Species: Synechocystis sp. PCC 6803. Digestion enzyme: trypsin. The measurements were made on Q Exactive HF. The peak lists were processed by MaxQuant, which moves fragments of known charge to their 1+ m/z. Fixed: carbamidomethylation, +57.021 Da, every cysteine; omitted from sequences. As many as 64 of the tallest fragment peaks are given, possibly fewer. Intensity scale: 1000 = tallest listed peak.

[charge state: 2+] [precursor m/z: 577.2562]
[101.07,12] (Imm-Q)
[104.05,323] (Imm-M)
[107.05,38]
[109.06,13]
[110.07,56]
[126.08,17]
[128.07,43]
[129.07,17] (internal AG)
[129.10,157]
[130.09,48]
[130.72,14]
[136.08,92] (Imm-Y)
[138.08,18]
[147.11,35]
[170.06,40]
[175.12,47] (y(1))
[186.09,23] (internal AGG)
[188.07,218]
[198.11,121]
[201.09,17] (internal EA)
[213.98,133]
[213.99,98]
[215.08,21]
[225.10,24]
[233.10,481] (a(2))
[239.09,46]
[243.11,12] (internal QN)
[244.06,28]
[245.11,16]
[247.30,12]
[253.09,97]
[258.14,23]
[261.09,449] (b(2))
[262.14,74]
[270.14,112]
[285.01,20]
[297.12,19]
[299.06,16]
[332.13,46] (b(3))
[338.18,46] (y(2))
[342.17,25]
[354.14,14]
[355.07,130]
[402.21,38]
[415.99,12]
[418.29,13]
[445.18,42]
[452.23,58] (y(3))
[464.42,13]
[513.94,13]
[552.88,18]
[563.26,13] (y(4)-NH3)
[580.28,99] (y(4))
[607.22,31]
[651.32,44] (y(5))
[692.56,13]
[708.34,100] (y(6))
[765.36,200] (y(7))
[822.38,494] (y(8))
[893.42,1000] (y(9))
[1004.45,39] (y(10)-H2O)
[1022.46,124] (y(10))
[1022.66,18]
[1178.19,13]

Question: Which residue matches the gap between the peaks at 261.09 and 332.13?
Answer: It works out to 71.04, which fits alanine (A) (residue mass 71.04).

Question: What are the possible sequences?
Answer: MEAGGGAQNYR, very strong

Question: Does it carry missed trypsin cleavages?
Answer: None were missed.

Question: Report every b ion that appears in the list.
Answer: b2 and b3.

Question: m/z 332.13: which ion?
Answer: The peak at m/z 332.13 is assigned to b(3), which represents the first 3 residues (MEA), charge 1+.